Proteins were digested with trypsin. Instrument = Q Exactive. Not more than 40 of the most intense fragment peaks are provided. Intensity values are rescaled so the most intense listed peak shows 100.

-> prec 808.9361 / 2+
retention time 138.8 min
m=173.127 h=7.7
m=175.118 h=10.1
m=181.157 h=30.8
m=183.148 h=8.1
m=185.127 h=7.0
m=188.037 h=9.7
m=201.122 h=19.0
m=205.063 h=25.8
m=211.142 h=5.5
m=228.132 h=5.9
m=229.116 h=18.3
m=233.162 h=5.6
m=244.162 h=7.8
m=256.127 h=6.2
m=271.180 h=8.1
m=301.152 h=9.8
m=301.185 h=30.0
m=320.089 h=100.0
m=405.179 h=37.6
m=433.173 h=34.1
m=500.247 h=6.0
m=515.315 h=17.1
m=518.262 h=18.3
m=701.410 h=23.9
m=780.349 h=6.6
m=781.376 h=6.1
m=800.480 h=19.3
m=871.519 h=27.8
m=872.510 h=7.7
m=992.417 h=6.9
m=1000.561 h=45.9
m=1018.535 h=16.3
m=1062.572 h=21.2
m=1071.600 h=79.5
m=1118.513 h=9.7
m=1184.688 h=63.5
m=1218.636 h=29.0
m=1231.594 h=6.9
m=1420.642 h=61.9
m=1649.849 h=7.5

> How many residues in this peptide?
Peptide length = 16 residues.

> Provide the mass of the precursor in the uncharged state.
By the relation M = (m/z − 1.00728) × 2, M is 1615.858 Da.

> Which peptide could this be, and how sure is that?
GM[Oxidation]DILAEAVSVTLGPK (confidence 0.90)

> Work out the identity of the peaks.
244.162 (y2) | 301.185 (y3) | 515.315 (y5) | 701.410 (y7) | 800.480 (y8) | 871.519 (y9) | 1000.561 (y10) | 1071.600 (y11) | 1184.688 (y12) | 205.063 (b2) | 320.089 (b3) | 433.173 (b4) | 405.179 (a4) | 173.127 (int(VT-CO)) | 185.127 (int(LA)) | 201.122 (int(VT)) | 229.116 (int(DI))

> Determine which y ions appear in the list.
y2, y3, y5, y7, y8, y9, y10, y11 and y12.

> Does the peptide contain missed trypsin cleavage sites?
None present.